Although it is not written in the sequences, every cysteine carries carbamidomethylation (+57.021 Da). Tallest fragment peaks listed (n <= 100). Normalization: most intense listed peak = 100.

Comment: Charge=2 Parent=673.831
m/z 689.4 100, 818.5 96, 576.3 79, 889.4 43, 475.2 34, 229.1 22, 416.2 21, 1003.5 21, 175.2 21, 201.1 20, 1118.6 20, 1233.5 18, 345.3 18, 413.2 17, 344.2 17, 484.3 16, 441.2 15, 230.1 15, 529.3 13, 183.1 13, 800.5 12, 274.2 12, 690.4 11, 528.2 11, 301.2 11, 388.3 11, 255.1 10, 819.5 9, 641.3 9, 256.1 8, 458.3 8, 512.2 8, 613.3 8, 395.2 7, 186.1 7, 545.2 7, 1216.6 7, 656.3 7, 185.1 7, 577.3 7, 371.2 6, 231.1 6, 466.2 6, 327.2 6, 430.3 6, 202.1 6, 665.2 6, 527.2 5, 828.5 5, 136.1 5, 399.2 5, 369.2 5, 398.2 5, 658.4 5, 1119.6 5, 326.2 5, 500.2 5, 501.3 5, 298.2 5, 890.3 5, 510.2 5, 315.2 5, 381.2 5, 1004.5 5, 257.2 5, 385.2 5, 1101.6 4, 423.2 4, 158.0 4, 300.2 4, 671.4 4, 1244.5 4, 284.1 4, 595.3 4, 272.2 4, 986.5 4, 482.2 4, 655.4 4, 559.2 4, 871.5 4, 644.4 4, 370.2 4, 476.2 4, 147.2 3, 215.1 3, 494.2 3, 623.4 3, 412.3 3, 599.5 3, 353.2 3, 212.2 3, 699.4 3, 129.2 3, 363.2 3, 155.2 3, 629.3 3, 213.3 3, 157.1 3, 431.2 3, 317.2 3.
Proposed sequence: IDDNAELTSNVR
Certainty: high, 99%
Formula: C54H91N17O23; Theoretical neutral mass: 1345.6474 Da; Bond coverage: 11 of 11; Protein: Uncharacterized protein (SPN3US_0054, G5DEE7); Species: Salmonella phage; Measured neutral mass: 1345.647 Da
Fragment annotation:
  157.1 y1-H2O
  175.2 y1
  201.1 a2
  229.1 b2
  274.2 y2
  326.2 b3-H2O
  344.2 b3
  345.3 y6 2+
  388.3 y3
  430.3 a4
  441.2 b4-NH3
  458.3 b4 or y4-NH3
  475.2 y4
  476.2 y4 M+1
  512.2 b5-NH3
  529.3 b5
  576.3 y5
  577.3 y5 M+1
  641.3 b6-NH3
  658.4 b6
  671.4 y6-H2O
  689.4 y6
  690.4 y6 M+1
  800.5 y7-H2O
  818.5 y7
  819.5 y7 M+1
  871.5 y8-H2O
  889.4 y8
  890.3 y8 M+1
  986.5 y9-NH3
  1003.5 y9
  1004.5 y9 M+1
  1101.6 y10-NH3
  1118.6 y10
  1119.6 y10 M+1
  1216.6 y11-NH3
  1233.5 y11

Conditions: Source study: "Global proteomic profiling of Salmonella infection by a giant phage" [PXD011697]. The origin of the sample is Salmonella phage SPN3US. Proteins were proteolysed with trypsin. Mass spectrometer used: Orbitrap Fusion Lumos. Fragment tolerance: 0.5 m/z.